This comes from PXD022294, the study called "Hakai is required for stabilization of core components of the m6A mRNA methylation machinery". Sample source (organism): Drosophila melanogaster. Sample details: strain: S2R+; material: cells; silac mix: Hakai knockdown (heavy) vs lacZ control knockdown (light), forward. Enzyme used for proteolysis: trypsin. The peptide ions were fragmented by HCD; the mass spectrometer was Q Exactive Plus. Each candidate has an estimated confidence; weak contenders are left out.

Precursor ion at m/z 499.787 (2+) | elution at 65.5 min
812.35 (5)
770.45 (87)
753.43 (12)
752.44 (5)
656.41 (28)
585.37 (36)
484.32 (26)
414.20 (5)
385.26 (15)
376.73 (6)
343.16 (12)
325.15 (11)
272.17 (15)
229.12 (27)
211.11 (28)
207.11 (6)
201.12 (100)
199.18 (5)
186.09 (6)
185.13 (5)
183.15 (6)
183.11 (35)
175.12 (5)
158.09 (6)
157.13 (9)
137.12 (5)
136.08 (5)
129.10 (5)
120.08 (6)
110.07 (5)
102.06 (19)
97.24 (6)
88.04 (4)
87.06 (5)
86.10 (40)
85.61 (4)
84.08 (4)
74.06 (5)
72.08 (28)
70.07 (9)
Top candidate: (ac)-SVNATVLPR [moderate, 80%] / something unlisted [very low, 20%]
Precursor neutral mass: 997.559 Da
Assigned peaks:
201.12 → a2+
770.45 → y7+
86.10 → imm L/I
585.37 → y5+
656.41 → y6+
72.08 → imm V
211.11 → b2-H2O+
229.12 → b2+
484.32 → y4+
102.06 → a1+
385.26 → y3+
272.17 → y2+
753.43 → y7-NH3+
343.16 → b3+
325.15 → b3-H2O+
70.07 → imm P
376.73 → y7-H2O++
158.09 → y1-NH3+
186.09 → int(NA)
175.12 → y1+
752.44 → y7-H2O+
87.06 → imm N
414.20 → b4+
74.06 → imm T